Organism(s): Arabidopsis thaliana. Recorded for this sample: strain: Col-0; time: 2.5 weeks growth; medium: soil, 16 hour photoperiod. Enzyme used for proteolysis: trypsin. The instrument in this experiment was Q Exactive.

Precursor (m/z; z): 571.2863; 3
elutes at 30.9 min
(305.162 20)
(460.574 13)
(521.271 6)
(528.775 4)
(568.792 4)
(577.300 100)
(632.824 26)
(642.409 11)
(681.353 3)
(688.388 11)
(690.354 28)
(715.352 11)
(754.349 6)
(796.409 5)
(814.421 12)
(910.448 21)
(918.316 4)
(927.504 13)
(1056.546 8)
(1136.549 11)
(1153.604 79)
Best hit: AGGFPEPEIVH(+57.02)YNPK (0.90)
PTMs: carbamidomethylation on H11
Mass error: +0.3 ppm
Matched intensity: 74%
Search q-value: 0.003
Observed mass: 1710.837 Da
Order not shown by the fragments: A1-F4, P5-E6, Y12-K15
Fragment matches:
521.271 → y4
528.775 → y8 2+
568.792 → y9-NH3 2+
577.300 → y9 2+
632.824 → y10-H2O 2+
681.353 → y11-H2O 2+
690.354 → y11 2+
715.352 → y5
814.421 → y6
927.504 → y7
1056.546 → y8
1153.604 → y9